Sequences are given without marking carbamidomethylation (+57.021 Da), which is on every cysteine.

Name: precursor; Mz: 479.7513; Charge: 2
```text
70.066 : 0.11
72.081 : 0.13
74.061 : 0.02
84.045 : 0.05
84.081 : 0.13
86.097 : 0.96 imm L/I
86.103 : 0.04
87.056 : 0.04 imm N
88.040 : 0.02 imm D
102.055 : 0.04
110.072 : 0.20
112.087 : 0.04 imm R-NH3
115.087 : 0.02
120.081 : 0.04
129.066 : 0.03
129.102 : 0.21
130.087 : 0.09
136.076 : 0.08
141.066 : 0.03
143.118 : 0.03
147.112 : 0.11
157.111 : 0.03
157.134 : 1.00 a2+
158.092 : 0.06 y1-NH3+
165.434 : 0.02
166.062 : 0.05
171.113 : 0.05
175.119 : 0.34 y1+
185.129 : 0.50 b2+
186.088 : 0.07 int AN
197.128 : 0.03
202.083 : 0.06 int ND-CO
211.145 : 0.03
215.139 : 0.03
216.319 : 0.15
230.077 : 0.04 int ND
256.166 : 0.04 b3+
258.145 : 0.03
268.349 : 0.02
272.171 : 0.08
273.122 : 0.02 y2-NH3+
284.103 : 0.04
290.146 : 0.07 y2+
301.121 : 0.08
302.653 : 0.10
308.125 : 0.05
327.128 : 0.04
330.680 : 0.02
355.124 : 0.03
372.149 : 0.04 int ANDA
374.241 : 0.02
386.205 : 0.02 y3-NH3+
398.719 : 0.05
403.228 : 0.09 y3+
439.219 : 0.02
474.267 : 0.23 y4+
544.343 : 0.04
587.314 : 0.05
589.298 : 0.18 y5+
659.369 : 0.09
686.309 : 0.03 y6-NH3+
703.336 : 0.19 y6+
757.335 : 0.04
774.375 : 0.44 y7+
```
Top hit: ALANDAIDR - 99%
PTMs: none
Formula: C39H67N13O15
Monoisotopic mass: 957.4880 Da
Mass error: +0.1 ppm
Intensity explained: 64%
Protein match: Protein disulfide-isomerase (EmuJ_000094600, A0A087VY02)
Position in protein: 337-345
Measured neutral mass: 957.488 Da

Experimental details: The sample was prepared from Echinococcus multilocularis. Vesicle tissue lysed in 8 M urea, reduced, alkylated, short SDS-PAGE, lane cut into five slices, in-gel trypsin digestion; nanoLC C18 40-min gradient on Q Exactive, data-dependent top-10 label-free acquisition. Conditions of this sample: material: metacestode vesicle tissue; method: nanoLC C18, Q Exactive, data-dependent label-free. The digesting enzyme was trypsin. The data were collected using HCD fragmentation.